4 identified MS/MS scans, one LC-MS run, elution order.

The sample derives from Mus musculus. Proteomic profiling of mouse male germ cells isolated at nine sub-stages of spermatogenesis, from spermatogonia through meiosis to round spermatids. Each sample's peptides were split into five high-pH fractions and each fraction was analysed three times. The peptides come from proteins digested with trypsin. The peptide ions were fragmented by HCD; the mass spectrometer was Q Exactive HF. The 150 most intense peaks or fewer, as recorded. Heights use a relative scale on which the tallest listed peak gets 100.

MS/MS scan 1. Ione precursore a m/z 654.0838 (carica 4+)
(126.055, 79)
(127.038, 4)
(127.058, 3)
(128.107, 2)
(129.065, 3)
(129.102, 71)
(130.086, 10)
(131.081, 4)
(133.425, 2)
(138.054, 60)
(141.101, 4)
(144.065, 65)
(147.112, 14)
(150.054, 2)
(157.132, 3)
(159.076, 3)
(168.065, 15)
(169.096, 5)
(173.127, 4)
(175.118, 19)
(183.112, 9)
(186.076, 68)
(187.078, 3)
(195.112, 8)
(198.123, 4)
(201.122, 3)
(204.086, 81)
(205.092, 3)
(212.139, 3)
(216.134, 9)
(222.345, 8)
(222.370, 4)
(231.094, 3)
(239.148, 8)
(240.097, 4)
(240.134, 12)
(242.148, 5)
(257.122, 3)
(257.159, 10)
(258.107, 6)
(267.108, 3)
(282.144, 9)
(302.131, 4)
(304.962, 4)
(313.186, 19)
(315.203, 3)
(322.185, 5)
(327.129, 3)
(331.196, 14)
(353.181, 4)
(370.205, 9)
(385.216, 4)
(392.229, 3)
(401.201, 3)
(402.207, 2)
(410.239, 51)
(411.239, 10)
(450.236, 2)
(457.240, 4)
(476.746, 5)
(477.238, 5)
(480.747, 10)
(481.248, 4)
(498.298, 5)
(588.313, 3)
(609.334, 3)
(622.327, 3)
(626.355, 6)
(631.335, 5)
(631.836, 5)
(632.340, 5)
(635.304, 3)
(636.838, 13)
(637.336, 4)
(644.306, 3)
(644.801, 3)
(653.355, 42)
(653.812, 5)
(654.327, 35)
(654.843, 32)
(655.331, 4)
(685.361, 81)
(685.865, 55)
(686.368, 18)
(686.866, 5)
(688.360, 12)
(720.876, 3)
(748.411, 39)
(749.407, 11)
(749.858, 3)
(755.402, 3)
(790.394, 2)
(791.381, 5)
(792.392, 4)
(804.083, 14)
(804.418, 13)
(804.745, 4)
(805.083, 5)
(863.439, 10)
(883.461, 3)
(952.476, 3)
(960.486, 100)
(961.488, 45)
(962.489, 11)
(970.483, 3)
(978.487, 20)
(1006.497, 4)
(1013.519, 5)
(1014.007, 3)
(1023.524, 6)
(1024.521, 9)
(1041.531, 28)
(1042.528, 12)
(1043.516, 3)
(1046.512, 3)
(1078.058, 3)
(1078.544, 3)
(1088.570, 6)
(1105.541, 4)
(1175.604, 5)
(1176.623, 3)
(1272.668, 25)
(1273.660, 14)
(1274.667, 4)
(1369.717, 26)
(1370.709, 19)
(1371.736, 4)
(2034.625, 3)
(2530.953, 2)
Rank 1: KQQLQEQSAPPSKPDGQLQFR plus O-linked sugar of composition HexNAc1 (+203.079 Da), site not determined [0.90]
Identified fragments:
- 960.486: y8
- 685.361: y12^2
- 204.086: HexNAc oxonium
- 186.076: HexNAc-H2O oxonium
- 144.065: HexNAc fragment oxonium
- 138.054: HexNAc fragment oxonium
- 685.865: y12^2 iso1
- 410.239: internal PPSK
- 961.488: y8 iso1
- 748.411: y6
- 1041.531: b9
- 1369.717: y12
- 1272.668: y11
- 313.186: internal PSK
- 175.118: y1
- 1370.709: y12 iso1
- 686.368: y12^2 iso2
- 168.065: HexNAc-2H2O oxonium
- 804.083: Y0^3
- 1273.660: y11 iso1
- 804.418: Y0^3 iso1
- 636.838: y11^2
- 1042.528: b9 iso1
- 240.134: b2-NH3
- 962.489: y8 iso2
- 257.159: b2
- 411.239: internal PPSK iso1
- 863.439: y7
- 480.747: y8^2
- 216.134: internal SK
- 282.144: internal PPS
- 370.205: internal QQL
- 1024.521: b9-NH3
- 195.112: internal PP
- 239.148: b2-H2O
- 1088.570: y9
- 1023.524: b9-H2O
- 258.107: internal QE
- 626.355: b5
- 686.866: y12^2 iso3
- 476.746: b8-H2O^2
- 242.148: internal QL
- 1013.519: y18^2
- 1175.604: y10
- 322.185: y2
- 498.298: b4
- 477.238: b8-NH3^2
- 169.096: internal AP
- 353.181: internal SAPP
- 240.097: internal QE-H2O
- 457.240: y12^3
- 637.336: y11^2 iso1
- 385.216: b3
- 131.081: internal SA-CO
- 198.123: internal SK-H2O
- 141.101: internal AP-CO
- 481.248: y8^2 iso1
- 1274.667: y11 iso2
- 883.461: b7
- 755.402: b6
- 159.076: internal SA
- 952.476: b8-H2O
- 970.483: b8
- 720.876: y13^2
- 609.334: b5-NH3
- 588.313: y10^2
- 187.078: HexNAc-H2O oxonium iso1
- 257.122: internal QQ

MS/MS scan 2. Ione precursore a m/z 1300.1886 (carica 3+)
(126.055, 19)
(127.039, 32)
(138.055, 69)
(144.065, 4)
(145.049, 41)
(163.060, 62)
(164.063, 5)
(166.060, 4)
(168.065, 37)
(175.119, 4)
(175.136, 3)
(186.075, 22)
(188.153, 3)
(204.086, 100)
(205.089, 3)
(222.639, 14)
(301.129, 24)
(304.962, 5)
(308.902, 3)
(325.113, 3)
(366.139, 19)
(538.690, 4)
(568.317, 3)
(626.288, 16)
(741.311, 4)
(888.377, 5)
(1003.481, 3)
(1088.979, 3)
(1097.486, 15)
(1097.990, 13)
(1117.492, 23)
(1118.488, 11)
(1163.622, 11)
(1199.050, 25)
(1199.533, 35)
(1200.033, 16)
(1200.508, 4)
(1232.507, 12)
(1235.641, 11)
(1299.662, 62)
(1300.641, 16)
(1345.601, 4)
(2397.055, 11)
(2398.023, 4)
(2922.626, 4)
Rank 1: YHYN(HexNAc2Hex8)GTLLDGTAFDNSYSR selected as M+2 [0.90]
Chemical formula: C161H242N28O83 | Monoisotopic mass: 3895.5576 Da | From protein: Peptidyl-prolyl cis-trans isomerase FKBP10 (Fkbp10, Q61576) | Order taken from the database: Y1-H2, Y3-L7, G10-A12, N15-S18
Identified fragments:
- 204.086: HexNAc oxonium
- 138.055: HexNAc fragment oxonium
- 168.065: HexNAc-2H2O oxonium
- 1199.050: Y1^2
- 301.129: b2
- 1117.492: y10
- 186.075: HexNAc-H2O oxonium
- 366.139: HexHexNAc oxonium
- 626.288: y5
- 1097.486: Y0^2
- 1097.990: Y0^2 iso1
- 1232.507: y11
- 2397.055: Y1
- 1118.488: y10 iso1
- 888.377: y7
- 144.065: HexNAc fragment oxonium
- 741.311: y6
- 1345.601: y12
- 175.119: y1
- 205.089: HexNAc oxonium iso1

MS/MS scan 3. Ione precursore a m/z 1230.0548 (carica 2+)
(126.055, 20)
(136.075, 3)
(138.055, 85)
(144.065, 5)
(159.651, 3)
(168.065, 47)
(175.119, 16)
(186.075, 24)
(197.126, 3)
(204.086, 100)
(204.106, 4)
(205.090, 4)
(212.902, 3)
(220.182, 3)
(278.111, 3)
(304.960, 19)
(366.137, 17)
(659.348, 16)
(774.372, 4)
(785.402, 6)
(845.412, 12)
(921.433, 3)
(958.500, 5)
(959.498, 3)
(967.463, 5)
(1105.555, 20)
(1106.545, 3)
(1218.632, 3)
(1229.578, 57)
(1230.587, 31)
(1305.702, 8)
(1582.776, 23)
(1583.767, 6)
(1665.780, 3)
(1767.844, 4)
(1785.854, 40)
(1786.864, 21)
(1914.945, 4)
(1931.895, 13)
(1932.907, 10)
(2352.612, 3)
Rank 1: N(HexNAc2Hex2Fuc1)YSIFLADINQER [0.90]
Chemical formula: C104H163N21O47 | Monoisotopic mass: 2458.1010 Da | Precursor error: -2.4 ppm | From protein: Palmitoyl-protein thioesterase 1 (Ppt1, O88531) | Order taken from the database: N1-Y2, I9-E12
Identified fragments:
- 204.086: HexNAc oxonium
- 138.055: HexNAc fragment oxonium
- 168.065: HexNAc-2H2O oxonium
- 1785.854: Y1
- 186.075: HexNAc-H2O oxonium
- 1582.776: Y0
- 1786.864: Y1 iso1
- 1105.555: y9
- 366.137: HexHexNAc oxonium
- 175.119: y1
- 659.348: y5
- 1931.895: Y1+Fuc
- 845.412: y7
- 1932.907: Y1+Fuc iso1
- 1305.702: y11
- 1583.767: Y0 iso1
- 958.500: y8
- 144.065: HexNAc fragment oxonium
- 205.090: HexNAc oxonium iso1
- 774.372: y6
- 959.498: y8 iso1
- 1218.632: y10
- 136.075: imm. Y
- 278.111: b2

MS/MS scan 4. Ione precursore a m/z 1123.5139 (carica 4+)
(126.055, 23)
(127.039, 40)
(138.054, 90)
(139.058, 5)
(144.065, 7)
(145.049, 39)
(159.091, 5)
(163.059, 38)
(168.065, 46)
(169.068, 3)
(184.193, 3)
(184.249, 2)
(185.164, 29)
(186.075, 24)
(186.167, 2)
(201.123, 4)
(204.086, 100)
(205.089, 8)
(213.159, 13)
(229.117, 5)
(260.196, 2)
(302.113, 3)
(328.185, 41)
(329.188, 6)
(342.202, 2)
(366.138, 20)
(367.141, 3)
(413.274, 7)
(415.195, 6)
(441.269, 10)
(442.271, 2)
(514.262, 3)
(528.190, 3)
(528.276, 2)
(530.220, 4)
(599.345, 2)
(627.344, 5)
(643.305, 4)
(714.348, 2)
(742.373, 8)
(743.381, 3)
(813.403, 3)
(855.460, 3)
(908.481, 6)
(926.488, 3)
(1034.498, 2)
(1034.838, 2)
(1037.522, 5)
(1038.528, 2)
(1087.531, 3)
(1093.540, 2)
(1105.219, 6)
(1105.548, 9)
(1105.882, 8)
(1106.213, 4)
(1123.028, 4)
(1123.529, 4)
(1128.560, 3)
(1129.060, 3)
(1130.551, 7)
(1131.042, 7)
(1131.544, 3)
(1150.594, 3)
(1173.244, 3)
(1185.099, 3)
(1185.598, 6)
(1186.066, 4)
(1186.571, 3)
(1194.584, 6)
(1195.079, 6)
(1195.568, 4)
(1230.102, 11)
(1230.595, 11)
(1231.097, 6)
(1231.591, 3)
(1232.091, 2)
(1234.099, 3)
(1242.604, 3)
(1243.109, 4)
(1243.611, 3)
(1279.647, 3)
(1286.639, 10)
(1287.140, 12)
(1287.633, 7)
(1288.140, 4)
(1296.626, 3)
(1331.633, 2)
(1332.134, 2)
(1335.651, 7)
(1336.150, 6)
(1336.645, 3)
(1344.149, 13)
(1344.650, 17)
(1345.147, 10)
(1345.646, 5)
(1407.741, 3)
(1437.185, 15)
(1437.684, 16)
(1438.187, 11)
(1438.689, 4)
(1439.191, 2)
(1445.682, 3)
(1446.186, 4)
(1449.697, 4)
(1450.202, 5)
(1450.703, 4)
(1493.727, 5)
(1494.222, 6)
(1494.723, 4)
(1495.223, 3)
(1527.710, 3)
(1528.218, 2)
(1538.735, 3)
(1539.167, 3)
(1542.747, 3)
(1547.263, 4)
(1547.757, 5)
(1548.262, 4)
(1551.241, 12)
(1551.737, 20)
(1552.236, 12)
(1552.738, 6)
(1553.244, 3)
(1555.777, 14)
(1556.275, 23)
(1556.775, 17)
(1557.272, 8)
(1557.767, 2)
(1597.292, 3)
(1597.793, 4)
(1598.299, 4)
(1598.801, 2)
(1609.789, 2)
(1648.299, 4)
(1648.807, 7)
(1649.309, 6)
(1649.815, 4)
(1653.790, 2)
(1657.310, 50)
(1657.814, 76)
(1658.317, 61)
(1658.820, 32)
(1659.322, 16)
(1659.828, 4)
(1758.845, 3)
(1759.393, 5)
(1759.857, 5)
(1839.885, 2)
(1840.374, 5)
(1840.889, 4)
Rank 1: VIDLWDLAQSAN(HexNAc2Hex6)FTEKELESFREELK selected as M+2 [0.90]
Chemical formula: C192H302N36O86 | Monoisotopic mass: 4488.0365 Da | From protein: Alpha-2-macroglobulin receptor-associated protein (Lrpap1, P55302) | Order taken from the database: V1-I2, Q9-E15, E17-L18, S20-E24, L25-K26
Identified fragments:
- 204.086: HexNAc oxonium
- 138.054: HexNAc fragment oxonium
- 1657.814: Y1^2 iso1
- 1658.317: Y1^2 iso2
- 1657.310: Y1^2
- 168.065: HexNAc-2H2O oxonium
- 328.185: b3
- 1658.820: Y1^2 iso3
- 185.164: a2
- 186.075: HexNAc-H2O oxonium
- 1556.275: Y0^2 iso1
- 366.138: HexHexNAc oxonium
- 1556.775: Y0^2 iso2
- 1555.777: Y0^2
- 213.159: b2
- 441.269: b4
- 1105.548: Y1^3 iso1
- 1105.882: Y1^3 iso2
- 742.373: b6
- 205.089: HexNAc oxonium iso1
- 1557.272: Y0^2 iso3
- 413.274: a4
- 144.065: HexNAc fragment oxonium
- 1335.651: y22^2
- 415.195: internal DLW
- 329.188: b3 iso1
- 1105.219: Y1^3
- 1336.150: y22^2 iso1
- 908.481: y7
- 1185.598: y20^2 iso1
- 1450.202: y24^2 iso1
- 139.058: HexNAc fragment oxonium iso1
- 627.344: b5
- 159.091: imm. W
- 1037.522: y8
- 229.117: internal ID
- 1840.374: Y3^2 iso1
- 1450.703: y24^2 iso2
- 1449.697: y24^2
- 1106.213: Y1^3 iso3
- 201.123: internal ID-CO
- 1840.889: Y3^2 iso2
- 1243.109: y21^2 iso1
- 530.220: internal DLWD
- 1128.560: y19^2
- 926.488: b8
- 1242.604: y21^2
- 367.141: HexHexNAc oxonium iso1
- 1279.647: y10
- 169.068: HexNAc-2H2O oxonium iso1
- 528.190: Hex2HexNAc oxonium
- 855.460: b7
- 1758.845: Y2^2
- 1129.060: y19^2 iso1
- 743.381: b6 iso1
- 1234.099: y21-NH3^2
- 1407.741: y11
- 302.113: internal WD
- 1243.611: y21^2 iso2
- 1185.099: y20^2
- 1336.645: y22^2 iso2
- 528.276: internal IDLW
- 260.196: y2
- 1839.885: Y3^2
- 342.202: internal IDL
- 1038.528: y8 iso1
- 186.167: a2 iso1
- 1093.540: b19-NH3^2
- 442.271: b4 iso1